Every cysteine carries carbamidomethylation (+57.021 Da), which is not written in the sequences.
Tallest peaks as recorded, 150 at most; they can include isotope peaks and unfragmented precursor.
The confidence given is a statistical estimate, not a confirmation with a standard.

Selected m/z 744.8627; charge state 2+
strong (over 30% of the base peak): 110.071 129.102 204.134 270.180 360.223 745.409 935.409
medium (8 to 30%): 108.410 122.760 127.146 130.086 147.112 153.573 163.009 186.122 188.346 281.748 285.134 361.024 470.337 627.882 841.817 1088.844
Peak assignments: y1 +K at 147.112, y2 +G at 204.134, y4 +GV at 360.223, b3 +GVL at 270.180, y1-NH3 at 130.086, y2-H2O at 186.122, a2 at 129.102, internal FH at 285.134, Imm-H at 110.071
Best candidate: GVLFHCDATQGVGK
Confidence in the match: 90%
PTMs: only the fixed ones; Calculated mass: 1487.7191 Da; Precursor error: -5.5 ppm; Explained intensity: 56%; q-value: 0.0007; Protein: Cysteine desulfurase IscS (iscS, A0A0K2GIC1); Location: 173-186; Order not fixed by the main ion series: G1-L3, F4-Q10, G11-V12

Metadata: The sample was taken from Nitrospira moscoviensis. Protein cleavage by trypsin. Analysis was carried out on Q Exactive.